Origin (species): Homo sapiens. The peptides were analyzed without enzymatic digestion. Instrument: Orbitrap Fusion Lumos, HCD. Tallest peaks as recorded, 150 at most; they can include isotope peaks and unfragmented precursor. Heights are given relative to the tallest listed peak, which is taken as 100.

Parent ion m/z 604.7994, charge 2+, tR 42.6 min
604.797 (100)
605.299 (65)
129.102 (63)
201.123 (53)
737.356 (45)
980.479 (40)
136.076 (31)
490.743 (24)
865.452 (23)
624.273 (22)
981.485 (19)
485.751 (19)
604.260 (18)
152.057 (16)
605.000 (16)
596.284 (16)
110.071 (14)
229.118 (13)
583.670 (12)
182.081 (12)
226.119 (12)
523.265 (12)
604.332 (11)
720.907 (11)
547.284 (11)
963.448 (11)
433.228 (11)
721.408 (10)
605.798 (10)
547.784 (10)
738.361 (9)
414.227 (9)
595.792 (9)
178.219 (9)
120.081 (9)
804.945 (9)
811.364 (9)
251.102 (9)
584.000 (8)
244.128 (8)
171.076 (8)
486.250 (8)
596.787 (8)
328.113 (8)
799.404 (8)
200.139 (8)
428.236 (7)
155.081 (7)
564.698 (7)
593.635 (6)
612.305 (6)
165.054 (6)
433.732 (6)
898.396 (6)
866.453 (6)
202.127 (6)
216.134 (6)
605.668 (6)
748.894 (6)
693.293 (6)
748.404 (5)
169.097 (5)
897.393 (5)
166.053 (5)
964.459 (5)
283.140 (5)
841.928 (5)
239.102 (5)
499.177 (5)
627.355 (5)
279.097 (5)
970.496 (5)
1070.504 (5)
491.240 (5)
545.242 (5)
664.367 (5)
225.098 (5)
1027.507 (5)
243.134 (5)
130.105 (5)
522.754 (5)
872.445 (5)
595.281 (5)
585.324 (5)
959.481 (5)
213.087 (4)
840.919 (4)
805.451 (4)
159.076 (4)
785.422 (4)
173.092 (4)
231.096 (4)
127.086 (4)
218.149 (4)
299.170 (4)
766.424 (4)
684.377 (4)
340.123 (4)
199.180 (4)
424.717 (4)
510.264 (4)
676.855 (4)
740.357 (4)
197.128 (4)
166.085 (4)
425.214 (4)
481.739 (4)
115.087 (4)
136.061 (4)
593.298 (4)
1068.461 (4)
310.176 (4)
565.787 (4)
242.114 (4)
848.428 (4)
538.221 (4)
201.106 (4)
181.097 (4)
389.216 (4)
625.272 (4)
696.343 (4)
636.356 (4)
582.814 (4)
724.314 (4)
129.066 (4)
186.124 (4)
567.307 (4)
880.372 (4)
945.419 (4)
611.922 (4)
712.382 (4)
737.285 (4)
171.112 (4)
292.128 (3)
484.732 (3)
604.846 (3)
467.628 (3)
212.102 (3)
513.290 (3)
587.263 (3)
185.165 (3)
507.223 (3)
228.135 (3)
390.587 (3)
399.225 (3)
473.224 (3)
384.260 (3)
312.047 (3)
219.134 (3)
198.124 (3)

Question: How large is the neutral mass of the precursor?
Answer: That works out to 1207.584 Da: (m/z − 1.00728) × 2.

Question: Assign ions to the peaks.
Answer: [(182.081, "y(1)"), (239.102, "y(2)"), (624.273, "y(5)"), (737.356, "y(6)"), (865.452, "y(7)"), (433.228, "y(7)^2+"), (980.479, "y(8)"), (490.743, "y(8)^2+"), (547.284, "y(9)^2+"), (229.118, "b(2)"), (585.324, "b(5)"), (428.236, "b(7)^2+"), (970.496, "b(8)"), (485.751, "b(8)^2+"), (1027.507, "b(9)"), (848.428, "y(7)-NH3"), (424.717, "y(7)-NH3^2+"), (963.448, "y(8)-NH3"), (481.739, "y(8)-H2O^2+"), (567.307, "b(5)-H2O"), (201.123, "a(2)"), (595.792, "prec-H2O^2+"), (596.284, "prec-NH3^2+"), (604.797, "prec^2+"), (216.134, "int DK-CO"), (244.128, "int DK"), (136.076, "imm Y"), (202.127, "a(2) 13C"), (433.732, "y(7)^2+ 13C"), (486.250, "b(8)^2+ 13C"), (491.240, "y(8)^2+ 13C"), (547.784, "y(9)^2+ 13C"), (596.787, "prec-NH3^2+ 13C"), (605.299, "prec^2+ 13C"), (605.798, "prec^2+ 13C2"), (625.272, "y(5) 13C"), (738.361, "y(6) 13C"), (866.453, "y(7) 13C"), (964.459, "y(8)-NH3 13C"), (981.485, "y(8) 13C")]

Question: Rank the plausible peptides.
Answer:
* DLDKLRNDGY (secure, 99%)

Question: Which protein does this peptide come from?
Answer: Glutathione S-transferase A1 (GSTA1, P08263), residues 40 to 49 (not unique: other genes encoding it, 1).

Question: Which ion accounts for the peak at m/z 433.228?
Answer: What appears at m/z 433.228 is y(7)^2+, namely the last 7 residues (KLRNDGY), charge 2+.

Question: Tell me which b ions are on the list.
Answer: b2, b5, b7, b8 and b9.

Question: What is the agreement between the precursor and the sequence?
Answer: The m/z should be 604.7989 in theory, so the error is +0.8 ppm.